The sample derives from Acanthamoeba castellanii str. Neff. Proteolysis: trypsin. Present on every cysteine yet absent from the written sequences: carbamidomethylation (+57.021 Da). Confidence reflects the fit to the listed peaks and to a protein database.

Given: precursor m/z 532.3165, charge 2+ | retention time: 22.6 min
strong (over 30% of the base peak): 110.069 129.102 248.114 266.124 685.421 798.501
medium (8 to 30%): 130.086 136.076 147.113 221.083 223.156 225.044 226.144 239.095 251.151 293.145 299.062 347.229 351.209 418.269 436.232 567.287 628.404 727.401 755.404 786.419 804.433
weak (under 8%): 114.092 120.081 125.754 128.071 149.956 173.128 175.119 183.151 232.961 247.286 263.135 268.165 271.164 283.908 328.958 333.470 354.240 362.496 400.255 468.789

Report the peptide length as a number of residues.
It has 11 residues.

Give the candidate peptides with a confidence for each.
1. GAHLGPIASLK	99%

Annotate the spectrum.
147.113 [y1 +K], 347.229 [y3 +SL], 418.269 [y4 +A], 628.404 [y6 +PI], 685.421 [y7 +G], 798.501 [y8 +L], 266.124 [b3 +GAH], 436.232 [b5 +LG], 804.433 [b9], 129.102 [y1-H2O], 130.086 [y1-NH3], 400.255 [y4-H2O], 248.114 [b3-H2O], 786.419 [b9-H2O], 223.156 [internal HL-CO], 251.151 [internal HL], 268.165 [internal LGP], 110.069 [imm. H]

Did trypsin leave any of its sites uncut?
There are none.